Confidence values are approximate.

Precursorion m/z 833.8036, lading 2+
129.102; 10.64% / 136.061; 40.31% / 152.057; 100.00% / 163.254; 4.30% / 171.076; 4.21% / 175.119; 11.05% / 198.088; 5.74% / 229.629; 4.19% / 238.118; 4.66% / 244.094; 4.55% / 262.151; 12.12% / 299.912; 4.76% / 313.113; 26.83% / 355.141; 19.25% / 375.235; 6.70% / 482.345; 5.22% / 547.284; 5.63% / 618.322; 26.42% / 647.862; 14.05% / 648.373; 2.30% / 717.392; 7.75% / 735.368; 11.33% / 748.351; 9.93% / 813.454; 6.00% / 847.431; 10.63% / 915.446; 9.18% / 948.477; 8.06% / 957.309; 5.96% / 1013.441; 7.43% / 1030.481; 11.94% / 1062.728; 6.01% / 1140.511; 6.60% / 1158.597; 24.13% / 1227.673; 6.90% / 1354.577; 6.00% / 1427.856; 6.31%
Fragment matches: y1 +R 175.12; y2 +S 262.15; y3 +L 375.24; y5 +NE 618.32; y6 +V 717.39; y8 +S[Phospho]E 1013.44; y8-H3PO4 915.45; y9-H3PO4 1030.48; b2-H3PO4 198.09; b3-H3PO4 313.11
Call: S[Phospho]QDQDS[Phospho]EVNELSR (confidence 99%)
Mods: phosphorylation on S1 and phosphorylation on S6 | Elemental formula: C58H97N19O34P2 | Precursor error: +0.4 ppm | Explained intensity: 27% | Bond coverage: 6 of 12 | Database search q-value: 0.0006 | Observed mass: 1665.593 Da | Residues the ladder does not order: S1-D5, S6-E7, N9-E10

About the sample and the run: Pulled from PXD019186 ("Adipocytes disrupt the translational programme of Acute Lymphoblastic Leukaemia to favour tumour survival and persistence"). Sample origin: Homo sapiens. Experimental condition: strain: Nalm-6; material: leukaemia cells isolated from co-culture; health: acute lymphoblastic leukaemia; medium: RPMI 1640 with 10% FBS; extract: phosphopeptides (TiO2 enrichment). Digestion was done with trypsin. The instrument in this experiment was Q Exactive.